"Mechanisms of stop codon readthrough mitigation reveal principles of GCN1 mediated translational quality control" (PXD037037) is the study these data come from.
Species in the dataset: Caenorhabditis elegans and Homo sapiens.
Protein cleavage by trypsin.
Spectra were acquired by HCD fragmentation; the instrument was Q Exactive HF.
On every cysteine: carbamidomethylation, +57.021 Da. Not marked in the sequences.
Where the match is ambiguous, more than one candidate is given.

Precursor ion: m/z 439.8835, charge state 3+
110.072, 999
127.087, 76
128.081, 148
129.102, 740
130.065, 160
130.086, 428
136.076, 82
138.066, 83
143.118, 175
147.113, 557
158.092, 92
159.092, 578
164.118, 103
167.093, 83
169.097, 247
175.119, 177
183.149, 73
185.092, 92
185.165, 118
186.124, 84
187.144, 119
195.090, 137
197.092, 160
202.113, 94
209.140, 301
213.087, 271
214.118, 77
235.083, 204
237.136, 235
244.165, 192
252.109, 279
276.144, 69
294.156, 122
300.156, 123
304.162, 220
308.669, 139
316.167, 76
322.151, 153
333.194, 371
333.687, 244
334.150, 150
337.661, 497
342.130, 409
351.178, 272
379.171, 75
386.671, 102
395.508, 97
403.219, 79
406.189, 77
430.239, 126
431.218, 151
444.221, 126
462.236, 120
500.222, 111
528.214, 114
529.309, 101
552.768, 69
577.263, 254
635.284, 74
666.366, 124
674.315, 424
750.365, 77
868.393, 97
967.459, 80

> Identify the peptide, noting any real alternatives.
VNHVGHPDEWK, probability 99%

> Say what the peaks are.
| m/z | ion |
|---|---|
| 110.072 | imm H |
| 129.102 | y1-H2O |
| 130.086 | y1-NH3 |
| 147.113 | y1 |
| 159.092 | imm W |
| 167.093 | int(GH-CO) |
| 185.092 | int(PD-CO) |
| 186.124 | a2 |
| 195.090 | int(GH) |
| 197.092 | b2-NH3 |
| 209.140 | int(HV-CO) |
| 213.087 | int(PD) |
| 214.118 | b2 |
| 237.136 | int(HV) |
| 252.109 | int(NH) |
| 294.156 | int(HVG) |
| 316.167 | y2-NH3 |
| 333.194 | y2 |
| 334.150 | b3-NH3 |
| 337.661 | y5^2 |
| 342.130 | int(PDE) |
| 351.178 | b3 |
| 406.189 | y6^2 |
| 431.218 | int(HVGH) |
| 444.221 | y3-H2O |
| 462.236 | y3 |
| 552.768 | y9^2 |
| 577.263 | y4 |
| 674.315 | y5 |
| 868.393 | y7 |
| 967.459 | y8 |

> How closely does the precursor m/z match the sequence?
We calculate m/z 439.8827, so the error is +1.9 ppm.

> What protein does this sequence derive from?
Putative phospholipase B-like 2 (F09B12.3, O62146, Caenorhabditis elegans), residues 558 to 568.